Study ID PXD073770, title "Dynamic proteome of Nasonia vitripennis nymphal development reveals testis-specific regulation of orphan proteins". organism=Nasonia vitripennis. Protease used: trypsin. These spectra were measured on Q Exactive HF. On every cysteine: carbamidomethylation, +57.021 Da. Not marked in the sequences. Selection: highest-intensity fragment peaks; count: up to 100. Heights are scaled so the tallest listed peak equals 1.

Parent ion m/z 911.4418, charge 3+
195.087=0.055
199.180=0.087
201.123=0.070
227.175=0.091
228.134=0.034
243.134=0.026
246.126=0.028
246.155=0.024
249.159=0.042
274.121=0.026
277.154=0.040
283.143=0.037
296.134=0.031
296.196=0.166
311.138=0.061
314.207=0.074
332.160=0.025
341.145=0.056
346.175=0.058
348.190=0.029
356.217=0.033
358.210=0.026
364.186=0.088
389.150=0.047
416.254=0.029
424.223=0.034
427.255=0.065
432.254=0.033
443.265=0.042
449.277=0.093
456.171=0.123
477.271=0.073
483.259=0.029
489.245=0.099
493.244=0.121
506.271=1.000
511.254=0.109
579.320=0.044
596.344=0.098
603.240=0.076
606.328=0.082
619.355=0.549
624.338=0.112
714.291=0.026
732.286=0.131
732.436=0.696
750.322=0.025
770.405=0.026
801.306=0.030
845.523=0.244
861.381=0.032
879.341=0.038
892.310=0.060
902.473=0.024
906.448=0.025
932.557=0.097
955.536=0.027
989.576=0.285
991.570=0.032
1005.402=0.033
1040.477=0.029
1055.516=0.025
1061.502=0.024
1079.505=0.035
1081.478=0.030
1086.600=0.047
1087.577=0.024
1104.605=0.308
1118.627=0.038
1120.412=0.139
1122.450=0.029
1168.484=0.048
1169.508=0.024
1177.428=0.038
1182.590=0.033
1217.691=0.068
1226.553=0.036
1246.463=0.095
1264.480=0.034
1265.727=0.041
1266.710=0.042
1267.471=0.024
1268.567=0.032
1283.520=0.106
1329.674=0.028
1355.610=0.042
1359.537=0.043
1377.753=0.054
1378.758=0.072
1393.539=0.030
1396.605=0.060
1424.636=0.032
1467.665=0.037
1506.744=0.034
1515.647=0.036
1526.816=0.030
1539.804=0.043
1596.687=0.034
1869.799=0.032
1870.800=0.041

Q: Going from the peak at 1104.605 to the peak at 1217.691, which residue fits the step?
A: The interval measures 113.086 and matches leucine or isoleucine (L/I), residue mass 113.084.

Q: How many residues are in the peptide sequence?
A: 23 residues.

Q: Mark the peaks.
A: y2+ +AR = 246.155 | y4+ +PY = 506.271 | y5+ +I = 619.355 | y6+ +I = 732.436 | y7+ +L = 845.523 | y8+ +S = 932.557 | y9+ +G = 989.576 | y10+ +D = 1104.605 | y11+ +L = 1217.691 | b2+ +LS = 201.123 | b3+ +L = 314.207 | b4+ +Y = 477.271 | b5+ +F = 624.338 | b9+ = 1079.505 | b11+ +FE = 1355.610 | b12+ +C = 1515.647 | y4-NH3+ = 489.245 | y6-NH3++ = 358.210 | y10-H2O+ = 1086.600 | y10-NH3+ = 1087.577 | b3-H2O+ = 296.196 | b5-H2O+ = 606.328 | b9-H2O+ = 1061.502 | b16-H2O+ = 1869.799 | b16-NH3+ = 1870.800 | a4+ = 449.277 | a5+ = 596.344 | int LI-CO = 199.180 | int LI = 227.175 | int CL-CO = 246.126 | int LY-CO = 249.159 | int CL = 274.121 | int LY = 277.154 | int YF-CO = 283.143 | int YF = 311.138 | int PYA = 332.160 | int PDQ = 341.145 | int SLY-H2O = 346.175 | int SLY = 364.186 | int CLD = 389.150 | int LYF = 424.223 | int PDQD = 456.171 | int SLYF = 511.254 | int PDQDF = 603.240 | int PDQDFE = 732.286

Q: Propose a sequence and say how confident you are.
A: LSLYFPDQDFECLDGSLIIPYAR (prob. 90%)